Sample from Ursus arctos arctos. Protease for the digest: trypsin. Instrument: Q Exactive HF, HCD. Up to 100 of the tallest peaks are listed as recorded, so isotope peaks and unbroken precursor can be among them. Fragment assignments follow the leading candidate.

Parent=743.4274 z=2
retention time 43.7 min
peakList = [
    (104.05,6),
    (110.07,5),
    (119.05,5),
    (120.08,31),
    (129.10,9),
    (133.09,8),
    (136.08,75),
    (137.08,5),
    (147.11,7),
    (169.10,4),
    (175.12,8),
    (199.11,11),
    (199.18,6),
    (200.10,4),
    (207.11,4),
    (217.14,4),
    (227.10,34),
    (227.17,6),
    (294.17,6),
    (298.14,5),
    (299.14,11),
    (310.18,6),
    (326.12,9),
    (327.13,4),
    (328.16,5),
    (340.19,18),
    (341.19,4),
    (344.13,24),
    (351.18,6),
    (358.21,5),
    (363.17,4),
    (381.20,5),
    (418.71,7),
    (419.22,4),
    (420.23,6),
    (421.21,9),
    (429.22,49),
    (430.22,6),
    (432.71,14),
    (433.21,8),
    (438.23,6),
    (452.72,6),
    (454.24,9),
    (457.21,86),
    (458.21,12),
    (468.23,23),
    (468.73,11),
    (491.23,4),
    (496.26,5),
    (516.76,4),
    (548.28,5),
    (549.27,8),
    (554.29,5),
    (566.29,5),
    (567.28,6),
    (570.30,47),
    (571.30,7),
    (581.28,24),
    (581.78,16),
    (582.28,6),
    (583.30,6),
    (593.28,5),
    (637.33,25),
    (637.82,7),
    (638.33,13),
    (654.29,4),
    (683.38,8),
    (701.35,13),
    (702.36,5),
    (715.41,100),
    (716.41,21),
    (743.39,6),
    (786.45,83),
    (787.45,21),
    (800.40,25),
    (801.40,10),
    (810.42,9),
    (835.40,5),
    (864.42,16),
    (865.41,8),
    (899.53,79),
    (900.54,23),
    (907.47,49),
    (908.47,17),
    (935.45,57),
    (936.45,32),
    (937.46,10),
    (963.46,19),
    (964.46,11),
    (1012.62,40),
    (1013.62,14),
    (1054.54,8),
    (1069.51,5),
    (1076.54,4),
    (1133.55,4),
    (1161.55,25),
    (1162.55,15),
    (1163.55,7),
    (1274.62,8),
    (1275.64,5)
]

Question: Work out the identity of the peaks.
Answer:
- 104.05: Imm-M
- 175.12: y1
- 344.13: b3-NH3
- 358.21: y7²⁺
- 457.21: b4-NH3
- 458.21: b4-NH3 M+1
- 570.30: b5-NH3
- 683.38: b6-NH3
- 715.41: y7
- 716.41: y7 M+1
- 786.45: y8
- 787.45: y8 M+1
- 899.53: y9
- 900.54: y9 M+1
- 1012.62: y10
- 1013.62: y10 M+1

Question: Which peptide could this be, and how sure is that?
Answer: QTMILLAPTLAASR (confidence 99%)

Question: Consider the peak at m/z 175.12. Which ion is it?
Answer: The ion observed at m/z 175.12 is y1. It represents the last residue (R), charge 1+.

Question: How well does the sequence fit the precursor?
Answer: With a calculated m/z of 743.4265, the error comes to +1.2 ppm.

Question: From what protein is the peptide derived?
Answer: Uncharacterized protein (C4A, A0A452SGC6, Ursus americanus), residues 1011 to 1024; the same sequence is also encoded elsewhere (other genes: 1).

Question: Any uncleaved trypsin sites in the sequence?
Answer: Zero.